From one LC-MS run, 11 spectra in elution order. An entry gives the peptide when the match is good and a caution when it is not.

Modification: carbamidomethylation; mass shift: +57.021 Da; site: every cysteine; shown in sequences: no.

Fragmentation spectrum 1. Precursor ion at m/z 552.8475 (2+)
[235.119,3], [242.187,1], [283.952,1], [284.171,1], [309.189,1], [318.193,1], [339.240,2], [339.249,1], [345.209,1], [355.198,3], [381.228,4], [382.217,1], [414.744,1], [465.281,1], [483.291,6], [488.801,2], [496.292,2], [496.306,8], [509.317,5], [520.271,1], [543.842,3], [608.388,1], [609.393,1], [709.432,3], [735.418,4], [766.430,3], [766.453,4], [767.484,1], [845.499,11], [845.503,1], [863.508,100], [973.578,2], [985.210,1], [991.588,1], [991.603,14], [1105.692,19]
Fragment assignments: 235.119 internal PH | 242.187 b2 | 284.171 y2 | 339.240 b3 | 355.198 internal PGTV | 381.228 y3 | 483.291 internal PGTVK | 496.306 y9^2+ | 509.317 y4 | 543.842 precursor-18^2+ | 608.388 y5 | 709.432 y6 | 766.453 y7 | 845.499 y8-18 | 863.508 y8 | 973.578 y9-18 | 991.603 y9
Top candidate: IKPGTVKPHK (high)

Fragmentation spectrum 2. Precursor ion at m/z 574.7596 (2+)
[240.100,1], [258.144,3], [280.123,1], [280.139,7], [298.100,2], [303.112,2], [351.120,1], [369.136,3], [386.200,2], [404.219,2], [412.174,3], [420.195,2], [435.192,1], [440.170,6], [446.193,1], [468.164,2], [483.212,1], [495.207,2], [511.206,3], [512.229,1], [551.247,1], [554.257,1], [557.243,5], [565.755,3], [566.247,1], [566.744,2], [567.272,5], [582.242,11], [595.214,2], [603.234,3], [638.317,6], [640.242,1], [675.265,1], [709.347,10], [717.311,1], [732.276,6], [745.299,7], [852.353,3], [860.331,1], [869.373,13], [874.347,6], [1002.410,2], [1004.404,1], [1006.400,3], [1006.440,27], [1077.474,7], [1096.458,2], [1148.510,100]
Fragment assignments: 258.144 y2-17 | 280.139 b3 | 303.112 internal CAA | 386.200 y3-18 | 404.219 y3 | 412.174 a4 | 435.192 y7^2+ | 440.170 b4 | 483.212 a5 | 495.207 y8-17^2+ | 511.206 b5 | 565.755 precursor-18^2+ | 566.247 precursor-17^2+ | 567.272 y4 | 582.242 b6 | 638.317 y5 | 709.347 y6 | 717.311 a7 | 745.299 b7 | 852.353 y7-17 | 869.373 y7 | 874.347 b8 | 1002.410 b9 | 1006.440 y8 | 1077.474 y9 | 1148.510 precursor
Top candidate: AAHCAAYEQK (high)

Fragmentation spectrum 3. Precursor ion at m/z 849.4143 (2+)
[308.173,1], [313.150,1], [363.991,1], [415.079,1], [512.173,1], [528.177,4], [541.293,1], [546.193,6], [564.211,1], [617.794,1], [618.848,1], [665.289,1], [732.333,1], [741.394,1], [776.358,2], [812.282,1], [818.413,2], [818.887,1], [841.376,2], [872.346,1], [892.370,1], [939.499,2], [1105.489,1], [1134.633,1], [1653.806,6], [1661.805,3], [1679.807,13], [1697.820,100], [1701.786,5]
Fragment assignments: 546.193 b6-18 | 564.211 b6 | 776.358 b15^2+ | 1134.633 y10 | 1697.820 precursor
Top candidate: CGSGTTPVELQNHGIK (low)

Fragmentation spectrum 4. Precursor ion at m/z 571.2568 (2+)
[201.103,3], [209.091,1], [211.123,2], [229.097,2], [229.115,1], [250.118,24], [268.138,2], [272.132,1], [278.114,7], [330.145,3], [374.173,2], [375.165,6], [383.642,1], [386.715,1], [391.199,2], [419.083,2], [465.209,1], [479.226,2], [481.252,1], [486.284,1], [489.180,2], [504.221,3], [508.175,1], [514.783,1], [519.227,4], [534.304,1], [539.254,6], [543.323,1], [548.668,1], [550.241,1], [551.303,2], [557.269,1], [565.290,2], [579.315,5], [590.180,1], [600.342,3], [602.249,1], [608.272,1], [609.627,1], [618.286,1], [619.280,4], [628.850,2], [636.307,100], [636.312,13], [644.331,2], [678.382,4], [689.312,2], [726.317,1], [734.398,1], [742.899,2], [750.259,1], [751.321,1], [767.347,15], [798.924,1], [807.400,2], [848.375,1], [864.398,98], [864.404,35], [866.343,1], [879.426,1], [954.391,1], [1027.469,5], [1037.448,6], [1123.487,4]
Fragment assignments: 250.118 a2 | 272.132 y2-17 | 278.114 b2 | 375.165 b3 | 489.180 b4-17 | 539.254 y4 | 619.280 y5-17 | 636.312 y5 | 767.347 y6 | 864.404 y7 | 1027.469 y8
Top candidate: NYPMPSYNR (high)

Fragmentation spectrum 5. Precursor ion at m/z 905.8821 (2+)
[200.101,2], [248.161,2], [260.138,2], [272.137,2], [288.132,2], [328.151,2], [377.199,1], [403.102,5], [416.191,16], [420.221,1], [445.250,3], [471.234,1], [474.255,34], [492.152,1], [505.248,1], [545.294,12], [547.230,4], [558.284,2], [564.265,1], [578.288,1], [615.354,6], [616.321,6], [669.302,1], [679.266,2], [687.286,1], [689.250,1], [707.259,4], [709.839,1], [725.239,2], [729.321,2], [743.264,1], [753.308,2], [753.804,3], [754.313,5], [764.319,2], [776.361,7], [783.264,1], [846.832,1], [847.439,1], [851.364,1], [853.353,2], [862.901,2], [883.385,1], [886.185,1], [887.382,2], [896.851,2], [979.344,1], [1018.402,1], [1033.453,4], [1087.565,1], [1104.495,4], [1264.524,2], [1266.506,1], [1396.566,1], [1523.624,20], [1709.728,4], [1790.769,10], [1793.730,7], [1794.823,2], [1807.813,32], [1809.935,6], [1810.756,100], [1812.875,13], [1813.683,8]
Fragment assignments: 248.161 y2 | 260.138 a2 | 288.132 b2 | 328.151 internal PET | 377.199 y3 | 416.191 b3 | 474.255 y4 | 545.294 y5 | 547.230 b4 | 616.321 y6 | 679.266 a5 | 689.250 b5-18 | 707.259 b5 | 753.308 y13-18^2+ | 753.804 y13-17^2+ | 776.361 y7 | 846.832 y14-17^2+ | 887.382 y8-17 | 1033.453 y9 | 1104.495 y10 | 1264.524 y11 | 1523.624 y13 | 1709.728 y14 | 1810.756 precursor
Top candidate: TWQMCAEQCAAPETK (high)

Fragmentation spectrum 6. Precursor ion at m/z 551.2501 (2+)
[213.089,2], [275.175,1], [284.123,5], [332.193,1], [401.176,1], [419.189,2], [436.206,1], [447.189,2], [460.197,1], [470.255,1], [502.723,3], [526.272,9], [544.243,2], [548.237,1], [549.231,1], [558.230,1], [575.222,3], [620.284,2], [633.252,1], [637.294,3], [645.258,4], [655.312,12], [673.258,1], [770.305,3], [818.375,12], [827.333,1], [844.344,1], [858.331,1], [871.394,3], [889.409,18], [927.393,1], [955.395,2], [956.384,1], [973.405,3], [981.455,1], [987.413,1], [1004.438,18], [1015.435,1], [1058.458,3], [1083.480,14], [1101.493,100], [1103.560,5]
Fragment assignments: 213.089 b2 | 275.175 y2 | 284.123 b3 | 332.193 y3 | 401.176 y7-17^2+ | 419.189 a4 | 436.206 y8-18^2+ | 447.189 b4 | 502.723 y9^2+ | 526.272 y5 | 558.230 b5-18 | 633.252 b6 | 637.294 y6-18 | 655.312 y6 | 770.305 b7 | 818.375 y7 | 827.333 b8 | 871.394 y8-18 | 889.409 y8 | 927.393 a9 | 955.395 b9 | 987.413 y9-17 | 1004.438 y9 | 1101.493 precursor
Top candidate: PDAYEGHGQK (high)

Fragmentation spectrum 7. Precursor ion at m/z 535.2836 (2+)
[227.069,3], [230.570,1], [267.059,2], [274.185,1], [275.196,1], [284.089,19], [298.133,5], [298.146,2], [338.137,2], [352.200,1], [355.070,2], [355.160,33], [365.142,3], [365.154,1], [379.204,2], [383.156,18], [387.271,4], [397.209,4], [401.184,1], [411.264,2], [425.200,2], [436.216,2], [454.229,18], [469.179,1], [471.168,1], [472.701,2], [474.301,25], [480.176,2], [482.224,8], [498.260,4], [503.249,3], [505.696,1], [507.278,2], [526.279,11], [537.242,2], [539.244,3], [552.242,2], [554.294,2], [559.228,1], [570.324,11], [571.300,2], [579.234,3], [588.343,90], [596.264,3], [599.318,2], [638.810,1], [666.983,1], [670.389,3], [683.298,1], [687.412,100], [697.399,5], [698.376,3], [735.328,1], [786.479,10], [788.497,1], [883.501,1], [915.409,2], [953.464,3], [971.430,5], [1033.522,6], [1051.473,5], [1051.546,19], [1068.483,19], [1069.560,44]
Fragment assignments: 267.059 b3-17 | 274.185 y2 | 284.089 b3 | 355.160 a4 | 365.142 b4-18 | 383.156 b4 | 387.271 y3 | 425.200 internal Q[Ammonia-loss]DVV | 454.229 a5 | 474.301 y4 | 482.224 b5 | 498.260 y9-17^2+ | 526.279 precursor-18^2+ | 579.234 b6-17 | 588.343 y5 | 596.264 b6 | 670.389 y6-17 | 683.298 b7 | 687.412 y6 | 786.479 y7 | 883.501 y8-18 | 1069.560 precursor
Top candidate: GQ[Ammonia-loss]DVVNSIVR (medium)

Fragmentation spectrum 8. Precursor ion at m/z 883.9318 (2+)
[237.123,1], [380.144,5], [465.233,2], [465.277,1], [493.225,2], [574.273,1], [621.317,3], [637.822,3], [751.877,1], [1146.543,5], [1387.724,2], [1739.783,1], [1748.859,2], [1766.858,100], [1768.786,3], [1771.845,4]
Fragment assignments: 237.123 a2 | 380.144 b3 | 465.233 a4 | 493.225 b4 | 621.317 b5 | 637.822 y12^2+ | 751.877 y14^2+ | 1146.543 y11 | 1387.724 y13 | 1766.858 precursor
Top candidate: TYDLKPQMSAAEVADK (fairly high)

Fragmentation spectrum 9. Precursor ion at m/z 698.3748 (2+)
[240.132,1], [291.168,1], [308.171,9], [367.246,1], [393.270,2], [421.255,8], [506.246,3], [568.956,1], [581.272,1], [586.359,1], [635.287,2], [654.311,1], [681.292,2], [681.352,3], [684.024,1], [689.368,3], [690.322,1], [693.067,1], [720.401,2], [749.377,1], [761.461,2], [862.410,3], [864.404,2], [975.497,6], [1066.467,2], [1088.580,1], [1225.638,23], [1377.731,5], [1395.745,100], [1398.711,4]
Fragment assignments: 308.171 b3 | 421.255 b4 | 506.246 y4 | 635.287 y5 | 689.368 precursor-18^2+ | 761.461 b7 | 862.410 y7 | 975.497 y8 | 1088.580 y9 | 1225.638 y10 | 1395.745 precursor
Top candidate: GIHIINLEETEK (high)

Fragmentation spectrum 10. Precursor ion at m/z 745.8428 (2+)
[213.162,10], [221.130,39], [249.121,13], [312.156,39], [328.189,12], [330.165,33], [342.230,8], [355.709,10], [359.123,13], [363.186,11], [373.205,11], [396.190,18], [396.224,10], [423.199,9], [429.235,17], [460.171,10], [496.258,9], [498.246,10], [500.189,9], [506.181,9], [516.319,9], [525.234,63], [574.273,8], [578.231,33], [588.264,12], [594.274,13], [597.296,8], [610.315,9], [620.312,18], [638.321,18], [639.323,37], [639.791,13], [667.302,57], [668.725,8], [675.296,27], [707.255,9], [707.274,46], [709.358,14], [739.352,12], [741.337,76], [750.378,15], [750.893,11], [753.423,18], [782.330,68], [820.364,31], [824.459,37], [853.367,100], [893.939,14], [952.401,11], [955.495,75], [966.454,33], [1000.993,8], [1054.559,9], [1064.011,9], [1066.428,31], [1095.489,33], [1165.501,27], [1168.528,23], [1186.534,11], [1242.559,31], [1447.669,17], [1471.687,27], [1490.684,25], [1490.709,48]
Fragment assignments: 221.130 a2 | 249.121 b2 | 396.190 b3 | 525.234 b4 | 620.312 b5-18 | 638.321 b5 | 667.302 y7 | 709.358 b6 | 782.330 y8 | 853.367 y9 | 966.454 y10 | 1095.489 y11 | 1242.559 y12 | 1490.684 precursor
Top candidate: TFFEIAN[Deamidated]GDFSGGK (fairly high)

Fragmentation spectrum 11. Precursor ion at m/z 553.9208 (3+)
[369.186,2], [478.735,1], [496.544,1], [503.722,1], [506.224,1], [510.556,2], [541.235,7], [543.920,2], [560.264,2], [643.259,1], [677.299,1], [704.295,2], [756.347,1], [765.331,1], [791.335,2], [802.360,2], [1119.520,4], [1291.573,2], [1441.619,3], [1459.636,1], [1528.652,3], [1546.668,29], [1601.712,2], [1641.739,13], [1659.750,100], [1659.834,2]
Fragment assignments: 369.186 b3 | 541.235 b5 | 643.259 y6 | 704.295 b6 | 756.347 y7 | 791.335 b7 | 1119.520 y10 | 1291.573 y12 | 1441.619 b13 | 1528.652 b14 | 1659.750 precursor
Top candidate: RPDGDYSIIELGSSL, carrying a calcium ion in place of two protons (+37.947 Da) at an undetermined site (fairly high)

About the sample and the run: Sample source (organism): Akkermansia muciniphila ATCC BAA-835. Experimental condition: strain: ATCC BAA-835; treatment: monoculture; medium: BHI base medium; material: cell pellet; time: 24 h. Proteins were cut into peptides with trypsin. These spectra were measured on timsTOF Pro.